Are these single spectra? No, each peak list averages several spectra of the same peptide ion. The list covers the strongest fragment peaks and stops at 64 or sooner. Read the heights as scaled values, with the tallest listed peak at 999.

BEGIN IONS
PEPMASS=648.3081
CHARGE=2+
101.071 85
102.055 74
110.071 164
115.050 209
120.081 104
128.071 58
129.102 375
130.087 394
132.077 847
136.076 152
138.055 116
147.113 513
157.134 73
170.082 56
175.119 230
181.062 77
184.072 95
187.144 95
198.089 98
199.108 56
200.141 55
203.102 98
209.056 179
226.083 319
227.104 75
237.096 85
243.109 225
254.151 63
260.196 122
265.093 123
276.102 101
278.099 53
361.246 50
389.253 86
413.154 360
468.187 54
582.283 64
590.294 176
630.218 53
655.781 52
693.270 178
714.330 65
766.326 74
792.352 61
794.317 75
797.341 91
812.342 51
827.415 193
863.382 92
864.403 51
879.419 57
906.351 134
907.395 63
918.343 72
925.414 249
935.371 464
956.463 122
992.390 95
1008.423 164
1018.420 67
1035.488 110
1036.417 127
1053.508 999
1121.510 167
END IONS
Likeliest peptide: NQPELSEDTIK and a sodium ion in place of a proton (+21.982 Da), position not fixed by the fragments (almost certain, 99%)
Protein match: Phosphoenolpyruvate carboxylase (ppc, P00864)
Location: 113-123
Protein's organism: Escherichia coli
Assignments:
101.07,Imm-Q
102.06,Imm-E
129.10,y1-H2O
130.09,y1-NH3
147.11,y1
226.08,b2-NH3
243.11,b2
260.20,y2
361.25,y3
582.28,b5
693.27,PELSED[+21.9819] internal
714.33,y6
827.42,y7
918.34,b8-NH3
935.37,b8
956.46,y8
1008.42,a9
1018.42,b9-H2O
1035.49,y9-H2O
1036.42,b9
1053.51,y9

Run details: The sample analysed here came from Escherichia coli. Fragmentation was carried out by HCD.